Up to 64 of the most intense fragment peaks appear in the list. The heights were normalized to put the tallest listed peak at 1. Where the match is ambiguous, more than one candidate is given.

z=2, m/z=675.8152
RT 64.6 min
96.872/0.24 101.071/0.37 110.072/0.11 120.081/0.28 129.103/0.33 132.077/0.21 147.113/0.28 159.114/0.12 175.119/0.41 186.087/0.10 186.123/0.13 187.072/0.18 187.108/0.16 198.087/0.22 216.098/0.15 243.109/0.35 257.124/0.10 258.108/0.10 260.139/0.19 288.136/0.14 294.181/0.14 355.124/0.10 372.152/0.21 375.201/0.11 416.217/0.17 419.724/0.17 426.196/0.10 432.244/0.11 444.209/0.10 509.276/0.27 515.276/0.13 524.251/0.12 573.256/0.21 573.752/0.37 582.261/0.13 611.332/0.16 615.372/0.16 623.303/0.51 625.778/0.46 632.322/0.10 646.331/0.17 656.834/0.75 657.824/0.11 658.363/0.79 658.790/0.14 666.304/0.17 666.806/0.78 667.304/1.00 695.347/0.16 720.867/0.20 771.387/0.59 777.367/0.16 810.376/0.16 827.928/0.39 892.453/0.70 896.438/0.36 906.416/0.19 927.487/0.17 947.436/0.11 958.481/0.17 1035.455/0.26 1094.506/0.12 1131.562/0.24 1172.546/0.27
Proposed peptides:
  QQFHDGYVNSR 99%
Molecular formula: C58H83N19O19
Calculated mass: 1349.6113 Da
Precursor mass error: +3.4 ppm
Matched intensity: 22%
Bond coverage: 5 of 10
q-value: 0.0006
Neutral mass: 1349.616 Da
Ions assigned:
| m/z | ion |
|---|---|
| 101.071 | a1 |
| 110.072 | H immonium |
| 120.081 | F immonium |
| 175.119 | y1 |
| 257.124 | b2 |
| 666.806 | precursor-H2O++ |
| 667.304 | precursor-NH3++ |
| 695.347 | y6 |
| 810.376 | y7 |
| 947.436 | y8 |
| 1094.506 | y9 |

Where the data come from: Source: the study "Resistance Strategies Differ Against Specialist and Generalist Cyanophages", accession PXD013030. Recorded for this sample: organism: Synechococcus; treatment: cyanophage infection. The proteins underwent trypsin digestion. Mass spectrometer: Q Exactive. Fragmentation method: HCD.